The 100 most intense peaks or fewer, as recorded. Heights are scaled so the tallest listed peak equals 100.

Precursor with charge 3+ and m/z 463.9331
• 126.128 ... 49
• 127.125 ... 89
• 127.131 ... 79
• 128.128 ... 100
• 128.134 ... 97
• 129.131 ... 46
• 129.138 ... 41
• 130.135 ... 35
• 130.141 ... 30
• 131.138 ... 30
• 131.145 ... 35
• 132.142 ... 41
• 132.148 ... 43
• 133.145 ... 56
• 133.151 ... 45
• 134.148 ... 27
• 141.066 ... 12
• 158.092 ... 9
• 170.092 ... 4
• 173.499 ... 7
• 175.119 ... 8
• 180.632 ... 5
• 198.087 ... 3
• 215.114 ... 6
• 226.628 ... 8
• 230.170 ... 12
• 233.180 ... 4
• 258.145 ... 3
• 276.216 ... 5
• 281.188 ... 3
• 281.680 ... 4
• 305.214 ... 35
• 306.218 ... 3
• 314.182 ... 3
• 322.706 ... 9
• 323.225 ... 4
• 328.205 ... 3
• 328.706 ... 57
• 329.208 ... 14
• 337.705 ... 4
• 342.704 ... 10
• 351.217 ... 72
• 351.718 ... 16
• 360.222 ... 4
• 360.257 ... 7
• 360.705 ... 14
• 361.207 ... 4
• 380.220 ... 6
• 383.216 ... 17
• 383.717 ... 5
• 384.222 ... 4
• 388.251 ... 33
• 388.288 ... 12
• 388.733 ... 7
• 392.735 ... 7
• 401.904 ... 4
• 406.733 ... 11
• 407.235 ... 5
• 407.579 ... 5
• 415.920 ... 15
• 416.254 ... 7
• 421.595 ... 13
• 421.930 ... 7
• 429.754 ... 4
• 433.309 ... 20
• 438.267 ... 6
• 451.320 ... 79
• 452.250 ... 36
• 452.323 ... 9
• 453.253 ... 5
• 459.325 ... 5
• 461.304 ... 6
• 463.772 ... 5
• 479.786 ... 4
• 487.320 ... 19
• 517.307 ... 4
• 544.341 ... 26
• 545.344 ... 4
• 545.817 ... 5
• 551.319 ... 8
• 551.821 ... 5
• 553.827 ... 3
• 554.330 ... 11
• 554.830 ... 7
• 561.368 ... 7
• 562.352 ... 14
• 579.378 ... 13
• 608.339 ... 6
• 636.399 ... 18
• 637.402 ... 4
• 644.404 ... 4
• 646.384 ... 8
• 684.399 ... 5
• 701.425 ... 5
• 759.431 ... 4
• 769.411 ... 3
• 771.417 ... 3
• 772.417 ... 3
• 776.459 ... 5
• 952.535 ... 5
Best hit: [TMTpro]-GVGSPGAGLTGGR (confidence 0.90)
Mods: a TMTpro tag on the N-terminus | Calculated mass: 1388.7697 Da | Matched intensity: 54% | Cleavages seen: 3 of 12 | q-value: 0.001 | Measured neutral mass: 1388.777 Da
Labelled peaks:
y1: 175.119
b2: 461.304
b6: 759.431
y1-NH3: 158.092
y2-NH3: 215.114
b5-H2O: 684.399
a2: 433.309
whole tag: 305.214
reporter ion: 126.128
reporter ion: 127.125
reporter ion: 127.131
reporter ion: 128.128
reporter ion: 128.134
reporter ion: 129.131
reporter ion: 129.138
reporter ion: 130.135
reporter ion: 130.141
reporter ion: 131.138
reporter ion: 131.145
reporter ion: 132.142
reporter ion: 132.148
reporter ion: 133.145
reporter ion: 133.151
reporter ion: 134.148
whole tag iso1: 306.218

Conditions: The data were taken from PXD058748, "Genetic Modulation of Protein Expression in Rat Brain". The sample comes from Rattus norvegicus. Experimental condition: material: whole brain. Digest: trypsin. Spectra were acquired by HCD fragmentation; the instrument was Orbitrap Fusion.